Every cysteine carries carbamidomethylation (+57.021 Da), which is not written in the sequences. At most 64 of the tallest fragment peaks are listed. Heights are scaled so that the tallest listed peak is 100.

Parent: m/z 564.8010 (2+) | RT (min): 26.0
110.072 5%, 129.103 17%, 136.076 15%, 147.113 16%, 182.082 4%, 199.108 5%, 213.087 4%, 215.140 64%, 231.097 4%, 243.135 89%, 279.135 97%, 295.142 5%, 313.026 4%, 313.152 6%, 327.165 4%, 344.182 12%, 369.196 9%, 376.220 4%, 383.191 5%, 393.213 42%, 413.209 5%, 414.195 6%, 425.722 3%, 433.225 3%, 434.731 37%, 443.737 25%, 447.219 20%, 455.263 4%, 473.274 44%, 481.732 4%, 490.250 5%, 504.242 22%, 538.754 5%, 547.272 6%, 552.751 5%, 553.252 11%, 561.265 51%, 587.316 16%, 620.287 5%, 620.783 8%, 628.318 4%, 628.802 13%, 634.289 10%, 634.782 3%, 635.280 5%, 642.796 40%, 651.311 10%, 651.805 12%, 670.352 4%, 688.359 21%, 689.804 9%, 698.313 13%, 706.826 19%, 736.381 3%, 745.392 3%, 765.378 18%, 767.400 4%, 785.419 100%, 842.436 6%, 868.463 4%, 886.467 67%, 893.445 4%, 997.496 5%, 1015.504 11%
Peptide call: IETPTNPTQK 99%
Modified residues: none
Error: +4.6 ppm
Intensity explained: 57%
From protein: Cystathionine gamma-lyase (CTH, P32929)
Location: 156-165
Residues whose order the peaks leave open: T8-Q9
Peaks accounted for: 785.419 is y7 | 243.135 is b2 | 886.467 is y8 | 215.140 is a2 | 473.274 is y4 | 393.213 is y7++ | 434.731 is y8-H2O++ | 443.737 is y8++ | 688.359 is y6 | 129.103 is y1-H2O | 587.316 is y5 | 147.113 is y1 | 344.182 is b3 | 1015.504 is y9 | 313.152 is int. PTN | 997.496 is y9-H2O | 295.142 is int. PTN-H2O | 199.108 is int. TP | 455.263 is y4-H2O | 868.463 is y8-H2O | 670.352 is y6-H2O | 213.087 is int. ET-H2O | 767.400 is y7-H2O | 231.097 is int. ET | 327.165 is int. PTQ | 376.220 is y3

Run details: Sampled organism(s): Homo sapiens. Peptides were fragmented with HCD.